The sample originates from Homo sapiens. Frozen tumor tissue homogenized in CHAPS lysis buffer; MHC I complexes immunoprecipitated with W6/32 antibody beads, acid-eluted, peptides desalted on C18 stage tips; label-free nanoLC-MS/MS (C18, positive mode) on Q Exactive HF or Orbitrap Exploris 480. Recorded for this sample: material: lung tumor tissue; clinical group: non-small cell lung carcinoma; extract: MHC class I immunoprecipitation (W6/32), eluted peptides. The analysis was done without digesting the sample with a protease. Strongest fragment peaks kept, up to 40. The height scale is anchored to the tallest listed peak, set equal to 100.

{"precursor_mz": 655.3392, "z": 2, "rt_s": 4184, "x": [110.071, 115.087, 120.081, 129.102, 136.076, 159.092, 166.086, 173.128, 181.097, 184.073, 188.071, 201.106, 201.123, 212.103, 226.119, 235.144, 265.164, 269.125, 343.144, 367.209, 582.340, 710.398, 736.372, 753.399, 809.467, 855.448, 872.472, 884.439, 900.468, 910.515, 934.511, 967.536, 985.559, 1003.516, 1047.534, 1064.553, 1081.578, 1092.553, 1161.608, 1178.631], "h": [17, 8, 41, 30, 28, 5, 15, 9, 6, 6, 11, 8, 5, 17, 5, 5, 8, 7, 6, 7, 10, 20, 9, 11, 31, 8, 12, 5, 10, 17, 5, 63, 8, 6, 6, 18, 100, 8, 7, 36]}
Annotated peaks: immonium F (120.081); y1 (166.086); internal TV-CO (173.128); a2 (201.106); internal TV (201.123); internal PN (212.103); internal PNG (269.125); b3 (343.144); y4 (582.340); y5 (710.398); y6 (809.467); b8 (884.439); y7 (910.515); y8 (967.536); y9-NH3 (1064.553); y9 (1081.578); y10-NH3 (1161.608); y10 (1178.631)
ID: MPNGTVQRFLF (prob. 0.99)
Molecular formula: C60H92N16O15S; Precursor mass error: -0.8 ppm; Share of listed intensity explained: 65%; Taxon: Homo sapiens; Neutral mass: 1308.664 Da